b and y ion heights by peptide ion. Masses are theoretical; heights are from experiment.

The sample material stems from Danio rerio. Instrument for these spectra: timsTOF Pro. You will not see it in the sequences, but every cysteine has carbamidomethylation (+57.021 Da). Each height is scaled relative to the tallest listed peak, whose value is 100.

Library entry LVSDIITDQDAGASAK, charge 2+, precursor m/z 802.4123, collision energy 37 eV
213.160 31 b2
300.192 29 b3
305.182 39 y3
376.219 19 y4
415.219 100 b4
433.241 27 y5
504.278 61 y6
528.303 27 b5
619.305 17 y7
641.387 28 b6
742.435 42 b7
747.363 32 y8
857.461 25 b8
862.390 31 y9
963.438 7 y10
985.520 16 b9
1076.522 11 y11
1171.584 6 b11
1189.606 11 y12
1228.606 5 b12
1391.665 6 y14

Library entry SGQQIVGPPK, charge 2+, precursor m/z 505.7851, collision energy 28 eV
244.166 7 y2
273.119 20 b3
341.218 62 y3
398.240 100 y4
401.178 27 b4
497.308 58 y5
514.262 8 b5
610.392 26 y6
613.330 9 b6
670.352 4 b7
738.451 33 y7
864.457 2 b9
866.509 4 y8
923.531 6 y9

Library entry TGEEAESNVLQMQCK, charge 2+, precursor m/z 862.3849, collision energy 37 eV
307.143 48 y2
417.162 100 b4
435.202 33 y3
488.199 11 b5
566.242 35 y4
617.241 9 b6
694.301 69 y5
807.385 22 y6
917.385 30 b9
1020.497 44 y8
1030.469 9 b10
1107.529 11 y9
1289.568 58 b12
1307.608 58 y11